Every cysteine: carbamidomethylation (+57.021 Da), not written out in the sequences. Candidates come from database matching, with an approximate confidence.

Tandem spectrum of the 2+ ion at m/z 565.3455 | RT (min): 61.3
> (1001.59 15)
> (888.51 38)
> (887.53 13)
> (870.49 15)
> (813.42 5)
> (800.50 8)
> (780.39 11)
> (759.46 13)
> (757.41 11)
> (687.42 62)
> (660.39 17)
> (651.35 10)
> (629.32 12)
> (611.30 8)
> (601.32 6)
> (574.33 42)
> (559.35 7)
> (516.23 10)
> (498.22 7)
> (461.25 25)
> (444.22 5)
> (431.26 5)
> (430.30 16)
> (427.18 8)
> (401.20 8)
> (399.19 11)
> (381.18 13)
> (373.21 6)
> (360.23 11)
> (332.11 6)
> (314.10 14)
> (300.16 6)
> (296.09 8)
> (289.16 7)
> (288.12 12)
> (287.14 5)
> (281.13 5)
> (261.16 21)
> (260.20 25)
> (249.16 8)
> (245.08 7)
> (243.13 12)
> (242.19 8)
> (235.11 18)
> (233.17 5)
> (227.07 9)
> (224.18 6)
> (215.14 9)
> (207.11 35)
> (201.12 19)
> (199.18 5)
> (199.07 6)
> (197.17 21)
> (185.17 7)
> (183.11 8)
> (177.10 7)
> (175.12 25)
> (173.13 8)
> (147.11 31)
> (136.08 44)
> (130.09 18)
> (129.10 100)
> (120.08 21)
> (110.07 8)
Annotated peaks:
147.11  y1 +K
260.20  y2 +L
430.30  y4 +GI
559.35  y5 +E
660.39  y6 +T
759.46  y7 +V
888.51  y8 +E
1001.59  y9 +I
242.19  b2 +KI
757.41  b7
870.49  b8 +I
129.10  y1-H2O
130.09  y1-NH3
224.18  b2-H2O
288.12  int TEG
300.16  int EGI
401.20  int TEGI
Peptide call: KIEVTEGILK
How sure: 99%
Other contenders: none
Calculated monoisotopic mass: 1128.6754 Da
Matched intensity: 35%
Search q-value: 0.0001
Protein match: Cobyric acid synthase (cobQ, D5RAB2)
Residues: 387-396
Species: Fusobacterium nucleatum
Order not shown by the fragments: none

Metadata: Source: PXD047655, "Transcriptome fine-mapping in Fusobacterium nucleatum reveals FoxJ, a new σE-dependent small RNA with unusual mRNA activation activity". The sample analysed here came from Fusobacterium nucleatum subsp. nucleatum ATCC 23726. The study maps transcript 5' and 3' ends in Fusobacterium nucleatum and characterises FoxJ, a sigma E-dependent small RNA. Proteomics compared cells overexpressing FoxJ from a plasmid with empty-plasmid controls, by analysis of an excised SDS gel band and by label-free total proteome analysis. The sample: strain: ATCC 23726; material: cells; genome: NZ_CP028109.1. Digestion enzyme: trypsin. For these measurements the instrument was Orbitrap Fusion and fragmentation was done by HCD.